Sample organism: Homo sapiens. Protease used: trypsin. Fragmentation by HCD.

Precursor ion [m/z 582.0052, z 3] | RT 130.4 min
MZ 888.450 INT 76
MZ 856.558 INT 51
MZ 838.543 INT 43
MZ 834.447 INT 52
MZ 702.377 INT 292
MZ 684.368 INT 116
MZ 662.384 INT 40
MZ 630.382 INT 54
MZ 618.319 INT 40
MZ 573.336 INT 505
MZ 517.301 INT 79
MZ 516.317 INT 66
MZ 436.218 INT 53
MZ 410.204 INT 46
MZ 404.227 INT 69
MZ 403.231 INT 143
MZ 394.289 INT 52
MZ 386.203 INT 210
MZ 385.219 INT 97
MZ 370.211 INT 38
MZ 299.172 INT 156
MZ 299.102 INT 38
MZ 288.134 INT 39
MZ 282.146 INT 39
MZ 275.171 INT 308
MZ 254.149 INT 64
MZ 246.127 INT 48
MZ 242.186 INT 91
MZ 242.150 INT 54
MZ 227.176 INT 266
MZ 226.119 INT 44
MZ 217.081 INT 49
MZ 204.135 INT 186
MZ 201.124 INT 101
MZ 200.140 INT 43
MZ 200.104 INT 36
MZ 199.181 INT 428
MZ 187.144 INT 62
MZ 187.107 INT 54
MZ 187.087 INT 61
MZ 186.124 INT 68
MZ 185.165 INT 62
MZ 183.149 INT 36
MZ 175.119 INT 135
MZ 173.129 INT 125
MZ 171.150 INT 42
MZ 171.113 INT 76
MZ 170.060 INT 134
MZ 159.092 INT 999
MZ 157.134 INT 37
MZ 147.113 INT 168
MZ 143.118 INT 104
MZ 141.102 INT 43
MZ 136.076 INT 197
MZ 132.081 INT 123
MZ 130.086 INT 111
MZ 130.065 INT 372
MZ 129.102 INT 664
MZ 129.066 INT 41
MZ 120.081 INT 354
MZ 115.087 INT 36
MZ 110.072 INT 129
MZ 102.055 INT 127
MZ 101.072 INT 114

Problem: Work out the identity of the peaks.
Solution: 147.113 (y1 +K), 204.135 (y2 +G), 275.171 (y3 +A), 403.231 (y4 +Q), 516.317 (y5 +I), 573.336 (y6 +G), 702.377 (y7 +E), 888.450 (y8 +W), 227.176 (b2 +IL), 856.558 (b8), 129.102 (y1-H2O), 130.086 (y1-NH3), 186.124 (y2-H2O), 187.107 (y2-NH3), 385.219 (y4-H2O), 386.203 (y4-NH3), 684.368 (y7-H2O), 436.218 (y8-NH3++), 838.543 (b8-H2O), 662.384 (b12-H2O++), 199.181 (a2), 129.066 (int. AG), 143.118 (int. GI-CO), 171.113 (int. GI), 173.129 (int. LS-CO), 200.104 (int. QA), 201.124 (int. LS), 242.150 (int. IQ), 242.186 (int. IK), 288.134 (int. TW), 299.172 (int. GIQ), 370.211 (int. GIQA), 101.072 (imm(Q)), 102.055 (imm(E)), 159.092 (imm(W))

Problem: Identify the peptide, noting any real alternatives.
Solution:
#1 ILIKLSSTWEGIQAGK - 99%

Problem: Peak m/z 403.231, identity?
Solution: That peak, m/z 403.231, is y4: the last 4 residues (QAGK), charge 1+.